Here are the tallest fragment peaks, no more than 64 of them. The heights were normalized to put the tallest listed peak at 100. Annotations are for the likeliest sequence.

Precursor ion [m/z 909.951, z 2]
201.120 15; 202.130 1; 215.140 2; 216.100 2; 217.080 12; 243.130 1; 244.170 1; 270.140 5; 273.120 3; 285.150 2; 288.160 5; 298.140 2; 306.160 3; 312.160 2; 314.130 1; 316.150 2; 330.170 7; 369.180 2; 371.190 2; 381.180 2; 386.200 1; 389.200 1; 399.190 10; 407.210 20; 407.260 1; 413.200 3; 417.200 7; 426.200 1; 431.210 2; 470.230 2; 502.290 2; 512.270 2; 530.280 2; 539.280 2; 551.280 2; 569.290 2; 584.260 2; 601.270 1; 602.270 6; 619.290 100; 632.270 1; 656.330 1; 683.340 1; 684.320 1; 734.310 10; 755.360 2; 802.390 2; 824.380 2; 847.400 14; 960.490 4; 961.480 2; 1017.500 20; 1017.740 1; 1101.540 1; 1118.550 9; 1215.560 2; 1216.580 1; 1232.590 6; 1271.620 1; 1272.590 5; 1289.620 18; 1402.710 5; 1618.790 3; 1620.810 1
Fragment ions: 306.160 is y2 | 407.210 is y3 | 619.290 is y5 | 734.310 is y6 | 847.400 is y7 | 960.490 is y8 | 1017.500 is y9 | 1118.550 is y10 | 1232.590 is y11 | 1289.620 is y12 | 1402.710 is y13 | 1618.790 is y15 | 201.120 is b2 | 288.160 is b3 | 417.200 is b4 | 530.280 is b5 | 802.390 is b8 | 389.200 is y3-H2O | 601.270 is y5-H2O | 602.270 is y5-NH3 | 1101.540 is y10-NH3 | 1215.560 is y11-NH3 | 1271.620 is y12-H2O | 1272.590 is y12-NH3 | 270.140 is b3-H2O | 399.190 is b4-H2O | 512.270 is b5-H2O | 569.290 is b6-H2O | 683.340 is b7-H2O | 684.320 is b7-NH3 | 502.290 is a5 | 216.100 is NT internal | 273.120 is GNT internal | 298.140 is VSE-H2O internal | 316.150 is VSE internal
Best candidate: TVSELGNTGILDPDTMR
Confidence: confident
Modifications: none; Elemental formula: C75H127N21O29S; Calculated mass: 1817.8829 Da; Matched intensity: 83%; Bond coverage: 13 of 16; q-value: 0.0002; Species: Rattus norvegicus; Observed mass: 1817.887 Da

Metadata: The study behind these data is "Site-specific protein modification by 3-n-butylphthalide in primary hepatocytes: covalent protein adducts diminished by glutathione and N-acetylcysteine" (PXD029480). Source species: Rattus norvegicus. The proteins underwent trypsin digestion. The instrument in this experiment was Q Exactive HF-X.